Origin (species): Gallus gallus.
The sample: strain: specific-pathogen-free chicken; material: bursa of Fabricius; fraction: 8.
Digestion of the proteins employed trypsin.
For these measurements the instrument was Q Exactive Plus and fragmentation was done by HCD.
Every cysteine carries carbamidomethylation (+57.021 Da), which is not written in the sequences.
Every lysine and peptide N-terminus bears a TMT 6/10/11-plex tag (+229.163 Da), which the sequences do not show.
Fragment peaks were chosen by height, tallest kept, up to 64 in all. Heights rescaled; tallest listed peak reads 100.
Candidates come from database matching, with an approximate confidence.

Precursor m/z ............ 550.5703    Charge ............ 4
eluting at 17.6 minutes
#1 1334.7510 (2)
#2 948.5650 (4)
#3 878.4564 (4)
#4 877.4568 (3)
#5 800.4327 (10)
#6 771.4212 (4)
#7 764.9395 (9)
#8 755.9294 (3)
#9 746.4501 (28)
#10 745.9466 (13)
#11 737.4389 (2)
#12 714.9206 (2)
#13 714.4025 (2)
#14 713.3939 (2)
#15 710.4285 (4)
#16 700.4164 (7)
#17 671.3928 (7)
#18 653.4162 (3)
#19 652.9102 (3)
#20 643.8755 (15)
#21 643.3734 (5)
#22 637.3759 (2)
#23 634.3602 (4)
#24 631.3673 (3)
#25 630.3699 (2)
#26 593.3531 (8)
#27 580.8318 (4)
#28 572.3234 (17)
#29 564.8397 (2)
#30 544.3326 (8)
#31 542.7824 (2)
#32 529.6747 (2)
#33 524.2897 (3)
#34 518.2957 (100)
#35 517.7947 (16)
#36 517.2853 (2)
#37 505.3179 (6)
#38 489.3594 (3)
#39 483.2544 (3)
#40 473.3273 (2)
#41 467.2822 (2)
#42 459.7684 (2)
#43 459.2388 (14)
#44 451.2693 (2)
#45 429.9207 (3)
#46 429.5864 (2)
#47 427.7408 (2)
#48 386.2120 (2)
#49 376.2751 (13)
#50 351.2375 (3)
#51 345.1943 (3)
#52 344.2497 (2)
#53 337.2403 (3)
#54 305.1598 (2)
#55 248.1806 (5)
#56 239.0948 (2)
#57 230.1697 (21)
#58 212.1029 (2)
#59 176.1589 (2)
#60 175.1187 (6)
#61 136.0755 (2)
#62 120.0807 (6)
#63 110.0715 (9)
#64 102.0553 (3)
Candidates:
- DNIVEITGKHEEK | 0.99
Theoretical neutral mass: 2198.2515 Da; Explained intensity: 40%; Cleavages seen: 12 of 12; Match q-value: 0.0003; Species: Gallus gallus; Observed mass: 2198.252 Da; Order not shown by the fragments: none
Peak labels: imm E at 102.0553 | imm H at 110.0715 | whole tag at 230.1697 | b1 at 345.1943 | y1 at 376.2751 | y4^2+ at 386.2120 | y7^3+ at 429.5864 | y7^3+ M+1 at 429.9207 | b2 at 459.2388 | y8^3+ at 467.2822 | y2 at 505.3179 | a3 at 544.3326 | y5^2+ at 564.8397 | b3 at 572.3234 | y6^2+ at 593.3531 | y3 at 634.3602 | y7^2+ at 643.8755 | b4 at 671.3928 | y8^2+ at 700.4164 | b9^2+ at 714.9206 | y9-H2O^2+ at 755.9294 | y9^2+ at 764.9395 | y4 at 771.4212 | b5 at 800.4327